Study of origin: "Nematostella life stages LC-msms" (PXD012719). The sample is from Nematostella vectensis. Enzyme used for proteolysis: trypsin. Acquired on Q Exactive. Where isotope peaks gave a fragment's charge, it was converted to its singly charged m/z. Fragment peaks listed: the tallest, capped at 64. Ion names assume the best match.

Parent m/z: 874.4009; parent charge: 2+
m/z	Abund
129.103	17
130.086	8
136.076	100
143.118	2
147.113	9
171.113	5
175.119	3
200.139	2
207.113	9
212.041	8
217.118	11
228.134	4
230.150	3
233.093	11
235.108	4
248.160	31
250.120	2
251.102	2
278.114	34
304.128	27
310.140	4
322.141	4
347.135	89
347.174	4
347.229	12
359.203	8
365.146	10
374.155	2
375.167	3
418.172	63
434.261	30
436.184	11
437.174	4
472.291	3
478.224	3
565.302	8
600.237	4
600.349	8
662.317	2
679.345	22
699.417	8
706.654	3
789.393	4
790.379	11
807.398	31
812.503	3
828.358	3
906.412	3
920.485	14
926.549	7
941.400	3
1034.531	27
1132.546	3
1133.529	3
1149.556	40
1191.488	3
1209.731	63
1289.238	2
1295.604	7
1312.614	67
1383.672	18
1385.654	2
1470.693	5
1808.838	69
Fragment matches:
147.113 y1 +K
248.160 y2 +T
347.229 y3 +V
434.261 y4 +S
565.302 y5 +M
679.345 y6 +N
807.398 y7 +Q
920.485 y8 +I
1034.531 y9 +N
1149.556 y10 +D
1312.614 y11 +Y
1470.693 y13 +SA
278.114 b2 +(+43.01)-AY
365.146 b3 +S
436.184 b4 +A
941.400 b8
129.103 y1-H2O
130.086 y1-NH3
230.150 y2-H2O
662.317 y6-NH3
789.393 y7-H2O
790.379 y7-NH3
1295.604 y11-NH3
347.135 b3-H2O
418.172 b4-H2O
250.120 a2
200.139 internal NI-CO
207.113 internal AY-CO
228.134 internal NI
233.093 internal YS-H2O
235.108 internal AY
251.102 internal YS
304.128 internal YSA-H2O
322.141 internal YSA
136.076 imm(Y)
Proposed peptide: (+43.01)-AYSAYDNIQNMSVTK
Probability correct: 85%
Also possible: n/a
Calculated monoisotopic mass: 1746.7883 Da
Error: -0.6 ppm
From protein: Perilipin (NEMVEDRAFT_v1g237612, A7SZB9)
Organism: Nematostella vectensis
Observed mass: 1746.787 Da